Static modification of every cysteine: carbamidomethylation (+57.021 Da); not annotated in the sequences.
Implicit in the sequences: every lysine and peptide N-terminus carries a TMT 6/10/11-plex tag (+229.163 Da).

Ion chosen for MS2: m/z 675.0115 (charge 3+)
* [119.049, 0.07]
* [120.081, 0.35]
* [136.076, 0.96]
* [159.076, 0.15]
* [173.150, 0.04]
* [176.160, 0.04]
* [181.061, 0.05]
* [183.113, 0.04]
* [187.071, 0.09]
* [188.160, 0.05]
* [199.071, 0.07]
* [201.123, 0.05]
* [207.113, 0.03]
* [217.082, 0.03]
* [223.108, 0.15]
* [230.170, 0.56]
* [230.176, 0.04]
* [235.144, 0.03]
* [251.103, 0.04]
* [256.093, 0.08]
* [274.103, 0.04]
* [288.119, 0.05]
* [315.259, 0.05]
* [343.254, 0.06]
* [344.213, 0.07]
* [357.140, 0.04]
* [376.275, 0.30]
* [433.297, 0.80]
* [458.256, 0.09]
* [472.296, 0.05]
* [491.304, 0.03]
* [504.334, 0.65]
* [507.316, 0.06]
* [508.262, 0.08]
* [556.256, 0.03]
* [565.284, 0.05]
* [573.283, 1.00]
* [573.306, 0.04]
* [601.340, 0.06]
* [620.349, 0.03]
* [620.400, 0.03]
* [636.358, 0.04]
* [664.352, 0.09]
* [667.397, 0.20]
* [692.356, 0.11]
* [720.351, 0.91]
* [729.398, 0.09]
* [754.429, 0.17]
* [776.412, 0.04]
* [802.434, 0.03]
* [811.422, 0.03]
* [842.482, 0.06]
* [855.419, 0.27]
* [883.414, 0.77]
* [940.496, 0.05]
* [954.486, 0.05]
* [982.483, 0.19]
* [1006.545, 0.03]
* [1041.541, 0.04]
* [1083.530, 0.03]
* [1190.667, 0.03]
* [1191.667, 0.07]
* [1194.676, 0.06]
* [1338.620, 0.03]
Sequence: NNDFYVTGESYAGK, probability 99%
Mods: only the fixed ones
Formula: C85[13C]8H137N19[15N]2O29
Calculated monoisotopic mass: 2022.0100 Da
Error: +1.3 ppm
Matched intensity: 85%
Backbone bonds with an ion: 12 of 13
Protein match: Probable serine carboxypeptidase CPVL (CPVL, Q9H3G5)
Species: Homo sapiens
Peak annotations: y1 = 376.275, y2 = 433.297, y3 = 504.334, y4 = 667.397, y5 = 754.429, y7 = 940.496, y8 = 1041.541, b1 = 344.213, b2 = 458.256, b3 = 573.283, b4 = 720.351, b5 = 883.414, b6 = 982.483, b7 = 1083.530, b3-NH3 = 556.256, b10-H2O = 1338.620, a4 = 692.356, a5 = 855.419, a6 = 954.486, internal TG = 159.076, internal VT-H2O = 183.113, internal GE = 187.071, internal ES-H2O = 199.071, internal VT = 201.123, internal ES = 217.082, internal SY-CO = 223.108, internal SY = 251.103, internal GES-H2O = 256.093, internal GES = 274.103, internal TGE = 288.119, immonium F = 120.081, immonium Y = 136.076, tag ion = 230.170
Likely co-fragmented peptide: LEEQLMK (2+), giving b2 = 472.296, y2 = 507.316, b3 = 601.340, y3 = 620.400, b4 = 729.398, b5 = 842.482, y6 = 1006.545

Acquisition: This one is from Homo sapiens. The digestion used trypsin. Spectra were acquired by HCD fragmentation; the instrument was Q Exactive HF.